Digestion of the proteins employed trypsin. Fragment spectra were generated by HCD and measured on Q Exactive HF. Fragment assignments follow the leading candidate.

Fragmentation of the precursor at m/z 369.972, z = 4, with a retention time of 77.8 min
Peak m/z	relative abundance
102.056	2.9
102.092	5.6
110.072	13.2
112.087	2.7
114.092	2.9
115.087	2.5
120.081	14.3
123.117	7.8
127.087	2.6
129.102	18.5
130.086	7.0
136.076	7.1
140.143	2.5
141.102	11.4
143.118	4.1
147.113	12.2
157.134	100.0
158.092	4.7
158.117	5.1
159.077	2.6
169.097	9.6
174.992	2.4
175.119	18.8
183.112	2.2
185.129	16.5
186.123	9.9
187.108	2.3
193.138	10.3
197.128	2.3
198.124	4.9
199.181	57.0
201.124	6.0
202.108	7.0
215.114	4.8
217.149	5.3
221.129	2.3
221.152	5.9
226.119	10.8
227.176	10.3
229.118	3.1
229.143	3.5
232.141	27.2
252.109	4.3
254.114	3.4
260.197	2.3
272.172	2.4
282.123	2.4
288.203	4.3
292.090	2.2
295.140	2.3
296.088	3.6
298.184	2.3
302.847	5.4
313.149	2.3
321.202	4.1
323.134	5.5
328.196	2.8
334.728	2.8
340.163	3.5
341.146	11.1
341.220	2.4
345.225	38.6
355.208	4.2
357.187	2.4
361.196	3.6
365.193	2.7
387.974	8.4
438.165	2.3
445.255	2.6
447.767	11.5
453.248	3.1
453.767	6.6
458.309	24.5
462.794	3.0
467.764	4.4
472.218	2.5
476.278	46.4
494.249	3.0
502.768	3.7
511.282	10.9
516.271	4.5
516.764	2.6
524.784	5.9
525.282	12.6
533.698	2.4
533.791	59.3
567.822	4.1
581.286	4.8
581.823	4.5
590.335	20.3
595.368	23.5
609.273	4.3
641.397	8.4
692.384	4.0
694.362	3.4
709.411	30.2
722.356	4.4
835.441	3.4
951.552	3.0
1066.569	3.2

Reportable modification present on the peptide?
Yes. On the peptide: carbamidomethylation on K7.

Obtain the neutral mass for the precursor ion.
1475.859 Da, which is the difference m/z − 1.00728 multiplied by 4.

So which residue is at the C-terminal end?
Residue: arginine (R).

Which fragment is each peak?
| m/z | ion |
|---|---|
| 175.119 | y(1) |
| 232.141 | y(2) |
| 345.225 | y(3) |
| 458.309 | y(4) |
| 595.368 | y(5) |
| 298.184 | y(5)++ |
| 709.411 | y(6) |
| 355.208 | y(6)++ |
| 447.767 | y(7)++ |
| 951.552 | y(8) |
| 476.278 | y(8)++ |
| 1066.569 | y(9) |
| 533.791 | y(9)++ |
| 590.335 | y(10)++ |
| 185.129 | b(2) |
| 158.092 | y(1)-NH3 |
| 215.114 | y(2)-NH3 |
| 328.196 | y(3)-NH3 |
| 692.384 | y(6)-NH3 |
| 467.764 | y(8)-NH3++ |
| 524.784 | y(9)-H2O++ |
| 525.282 | y(9)-NH3++ |
| 581.823 | y(10)-NH3++ |
| 157.134 | a(2) |
| 199.181 | internal-II-CO |
| 201.124 | internal-ID-CO |
| 227.176 | internal-II |
| 229.118 | internal-ID |
| 252.109 | internal-NH |
| 357.187 | internal-GK[Carbamidomethyl]N |
| 365.193 | internal-NHL |
| 472.218 | internal-DGK[Carbamidomethyl]N |
| 494.249 | internal-GK[Carbamidomethyl]NH |
| 110.072 | imm(H) |
| 112.087 | imm(R-NH3) |

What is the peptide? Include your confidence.
AIIIDGK[Carbamidomethyl]NHLLGR
Reliability: probable, 90%
Other candidates: n/a

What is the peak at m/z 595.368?
You are looking at y(5) at m/z 595.368, which corresponds to the last 5 residues (HLLGR), charge 1+.

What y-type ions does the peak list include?
y1, y2, y3, y4, y5, y6, y7, y8, y9 and y10.